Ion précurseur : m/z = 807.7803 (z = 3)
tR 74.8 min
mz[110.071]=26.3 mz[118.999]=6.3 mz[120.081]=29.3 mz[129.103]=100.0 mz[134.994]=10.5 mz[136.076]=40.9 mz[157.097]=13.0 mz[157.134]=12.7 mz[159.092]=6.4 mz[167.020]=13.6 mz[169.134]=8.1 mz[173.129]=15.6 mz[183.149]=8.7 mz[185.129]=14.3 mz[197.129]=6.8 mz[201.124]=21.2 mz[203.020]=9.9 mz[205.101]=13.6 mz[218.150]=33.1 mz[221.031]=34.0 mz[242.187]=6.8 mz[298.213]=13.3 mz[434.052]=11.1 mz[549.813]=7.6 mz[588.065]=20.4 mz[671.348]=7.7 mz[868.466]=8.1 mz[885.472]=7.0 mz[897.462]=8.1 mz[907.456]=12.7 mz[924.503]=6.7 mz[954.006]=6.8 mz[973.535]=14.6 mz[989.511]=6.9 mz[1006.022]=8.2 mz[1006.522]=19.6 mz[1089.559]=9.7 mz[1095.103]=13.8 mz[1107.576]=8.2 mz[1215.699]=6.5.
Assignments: y2 +KA (218.150); y11 (1215.699); y18(2+) (1006.022); b2 +AL (185.129); b3 +I (298.213); b8 (907.456); b9 +V (1006.522); b10 +T (1107.576); b18(2+) (989.511); y2-17 (201.124); b10-18 (1089.559); a2 (157.134); imm(H) (110.071)
What it could be:
- ALILHDDEVTVTEDKINALIKA, 90%
Modified residues: none | Formula: C107H181N27O36 | Theoretical neutral mass: 2420.3163 Da | Precursor mass error: +1.2 ppm | Bond coverage: 9 of 21 | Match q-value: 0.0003 | Protein: Large ribosomal subunit protein P1 (RPLP1, P05386) | Protein positions: 13-34 | Neutral mass: 2420.319 Da

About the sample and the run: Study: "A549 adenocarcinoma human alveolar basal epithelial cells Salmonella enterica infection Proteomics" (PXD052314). Species in the dataset: Escherichia coli and Homo sapiens. Sample details: strain: A549; material: cells. Sample preparation did not include digestion with a protease. The measurements used Orbitrap Exploris 480 as the mass spectrometer and HCD for fragmentation.